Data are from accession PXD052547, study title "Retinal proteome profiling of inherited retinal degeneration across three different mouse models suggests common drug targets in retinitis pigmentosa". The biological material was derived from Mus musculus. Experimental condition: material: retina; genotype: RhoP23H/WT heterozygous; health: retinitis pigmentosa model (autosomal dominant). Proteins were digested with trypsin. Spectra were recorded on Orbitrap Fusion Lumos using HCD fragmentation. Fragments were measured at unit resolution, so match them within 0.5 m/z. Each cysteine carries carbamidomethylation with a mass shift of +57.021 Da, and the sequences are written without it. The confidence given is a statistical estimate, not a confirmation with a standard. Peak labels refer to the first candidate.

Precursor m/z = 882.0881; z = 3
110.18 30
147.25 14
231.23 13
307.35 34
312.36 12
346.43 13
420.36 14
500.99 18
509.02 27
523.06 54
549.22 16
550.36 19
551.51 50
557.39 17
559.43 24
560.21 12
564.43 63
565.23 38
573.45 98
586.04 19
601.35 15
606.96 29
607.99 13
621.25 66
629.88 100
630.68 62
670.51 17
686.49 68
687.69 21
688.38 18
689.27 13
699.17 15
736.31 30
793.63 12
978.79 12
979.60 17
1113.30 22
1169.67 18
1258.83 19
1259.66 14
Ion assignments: immonium H at 110.18, y1+ at 147.25, y2+ at 307.35, y3+ at 420.36, b8++ at 523.06, y4+ at 549.22, b9++ at 573.45, b10++ at 629.88, b11++ at 686.49, b18+++ at 699.17, b12++ or b19-H2O+++ at 736.31, b13++ at 793.63
Matches:
* RCEAFGWHTIIVDGHSVEELCK picked at isotope +1, probability 90%
Chemical formula: C115H175N33O35S2 | Calculated monoisotopic mass: 2642.2370 Da | Bond coverage: 9 of 21 | From protein: Transketolase (Tkt, P40142) | Location: 205-226 | Protein's organism: Mus musculus | Observed mass: 2643.242 Da (M+1 peak) | Order not shown by the fragments: R1-H8, V12-D13, G14-E18